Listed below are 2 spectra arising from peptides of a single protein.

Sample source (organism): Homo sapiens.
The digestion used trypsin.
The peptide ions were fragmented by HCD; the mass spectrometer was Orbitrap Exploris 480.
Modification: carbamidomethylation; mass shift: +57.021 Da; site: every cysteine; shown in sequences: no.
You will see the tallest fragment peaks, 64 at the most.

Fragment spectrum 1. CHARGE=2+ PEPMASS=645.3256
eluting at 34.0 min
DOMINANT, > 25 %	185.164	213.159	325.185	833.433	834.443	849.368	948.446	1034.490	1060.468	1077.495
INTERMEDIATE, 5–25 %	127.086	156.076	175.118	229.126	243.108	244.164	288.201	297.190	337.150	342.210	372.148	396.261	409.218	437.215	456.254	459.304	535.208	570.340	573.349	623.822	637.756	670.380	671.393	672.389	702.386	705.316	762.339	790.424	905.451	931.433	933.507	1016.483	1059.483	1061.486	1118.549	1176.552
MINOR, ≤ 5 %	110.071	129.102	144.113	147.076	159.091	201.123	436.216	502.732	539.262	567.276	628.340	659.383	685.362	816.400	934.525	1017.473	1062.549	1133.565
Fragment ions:
- 175.118: y1 +R
- 288.201: y2 +I
- 459.304: y3 +K(carb)
- 573.349: y4 +N
- 702.386: y5 +E
- 833.433: y6 +M
- 948.446: y7 +D
- 1077.495: y8 +E
- 539.262: y8(2+)
- 1176.552: y9 +V
- 213.159: b2 +LV
- 685.362: y5-NH3
- 816.400: y6-NH3
- 931.433: y7-NH3
- 1059.483: y8-H2O
- 1060.468: y8-NH3
- 185.164: a2
- 834.443: y6 isotope
Candidate: LVEDMENK(carb)IR
Confidence: 90%

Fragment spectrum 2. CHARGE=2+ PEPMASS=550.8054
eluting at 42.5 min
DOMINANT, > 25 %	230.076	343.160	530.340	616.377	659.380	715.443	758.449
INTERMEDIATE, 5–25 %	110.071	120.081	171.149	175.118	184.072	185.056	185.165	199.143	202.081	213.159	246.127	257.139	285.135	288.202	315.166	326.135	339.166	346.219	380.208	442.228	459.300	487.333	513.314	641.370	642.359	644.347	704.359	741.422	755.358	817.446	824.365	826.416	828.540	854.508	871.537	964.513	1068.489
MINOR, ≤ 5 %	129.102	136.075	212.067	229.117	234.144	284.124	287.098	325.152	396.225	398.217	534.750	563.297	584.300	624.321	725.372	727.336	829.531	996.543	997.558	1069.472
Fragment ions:
- 175.118: y1 +R
- 346.219: y2 +K(carb)
- 459.300: y3 +L
- 530.340: y4 +A
- 659.380: y5 +E
- 758.449: y6 +V
- 871.537: y7 +L
- 230.076: b2 +ND
- 343.160: b3 +L
- 442.228: b4 +V
- 513.314: y4-NH3
- 641.370: y5-H2O
- 642.359: y5-NH3
- 741.422: y6-NH3
- 854.508: y7-NH3
- 212.067: b2-H2O
- 325.152: b3-H2O
- 326.135: b3-NH3
- 202.081: a2
- 315.166: a3
- 185.165: LV-CO internal
- 213.159: LV internal
- 229.117: DL internal
Candidate: NDLVEALK(carb)R
Confidence: 90%

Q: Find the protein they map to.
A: F-actin-capping protein subunit beta (CAPZB, P47756).

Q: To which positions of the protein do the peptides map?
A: LVEDMENKIR (216-225), NDLVEALKR (260-268).

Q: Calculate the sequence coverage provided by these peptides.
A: They account for 19 of the protein's 272 residues (7%).